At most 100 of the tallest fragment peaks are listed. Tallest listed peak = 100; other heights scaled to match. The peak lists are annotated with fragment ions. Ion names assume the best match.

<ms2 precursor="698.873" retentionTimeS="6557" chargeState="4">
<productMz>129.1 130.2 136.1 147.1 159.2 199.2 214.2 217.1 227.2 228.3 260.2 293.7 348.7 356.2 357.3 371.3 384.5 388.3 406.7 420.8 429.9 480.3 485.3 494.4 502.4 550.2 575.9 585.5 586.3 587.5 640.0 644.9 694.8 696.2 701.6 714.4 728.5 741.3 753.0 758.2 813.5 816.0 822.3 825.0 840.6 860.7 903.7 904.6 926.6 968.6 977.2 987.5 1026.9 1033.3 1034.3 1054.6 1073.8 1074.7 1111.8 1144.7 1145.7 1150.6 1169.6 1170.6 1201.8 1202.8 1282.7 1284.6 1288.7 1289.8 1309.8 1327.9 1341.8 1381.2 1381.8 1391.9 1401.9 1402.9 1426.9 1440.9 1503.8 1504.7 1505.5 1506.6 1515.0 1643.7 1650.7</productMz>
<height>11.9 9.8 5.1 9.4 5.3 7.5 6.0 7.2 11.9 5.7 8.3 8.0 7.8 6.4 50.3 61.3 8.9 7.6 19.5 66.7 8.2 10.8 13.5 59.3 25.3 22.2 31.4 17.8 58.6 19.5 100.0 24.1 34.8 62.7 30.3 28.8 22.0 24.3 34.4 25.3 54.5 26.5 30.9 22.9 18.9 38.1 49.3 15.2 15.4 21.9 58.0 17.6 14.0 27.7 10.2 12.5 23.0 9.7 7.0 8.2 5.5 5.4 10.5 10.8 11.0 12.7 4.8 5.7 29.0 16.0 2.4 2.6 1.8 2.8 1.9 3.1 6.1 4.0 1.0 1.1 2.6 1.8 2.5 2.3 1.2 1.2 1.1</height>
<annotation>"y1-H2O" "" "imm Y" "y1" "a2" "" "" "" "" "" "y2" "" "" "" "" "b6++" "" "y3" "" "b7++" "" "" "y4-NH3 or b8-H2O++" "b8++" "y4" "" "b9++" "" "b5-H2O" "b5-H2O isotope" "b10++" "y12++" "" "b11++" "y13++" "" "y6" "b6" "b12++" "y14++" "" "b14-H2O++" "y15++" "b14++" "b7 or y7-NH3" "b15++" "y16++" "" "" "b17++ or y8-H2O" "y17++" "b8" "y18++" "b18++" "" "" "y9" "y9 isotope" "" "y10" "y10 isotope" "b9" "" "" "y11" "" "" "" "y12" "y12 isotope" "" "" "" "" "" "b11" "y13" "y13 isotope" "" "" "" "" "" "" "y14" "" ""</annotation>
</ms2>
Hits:
  GERNFHVFYQLLSGASEELLNKLK | 99%
PTMs: none
Chemical formula: C127H198N34O37
Share of listed intensity explained: 72%
Backbone bonds with an ion: 15 of 23
Order taken from the database: G1-H6, S16-E18

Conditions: This sample is of Homo sapiens origin. Experimental condition: strain: MDA-MB-231; material: cell lysate; treatment: plated on fibrillar type I collagen; time: 90 min on collagen; extract: anti-GFP immunoprecipitation (GFP-Trap), on-bead digest. Protease: trypsin. The measurements used Orbitrap Fusion as the mass spectrometer and HCD for fragmentation. Fragment tolerance: 0.5 m/z.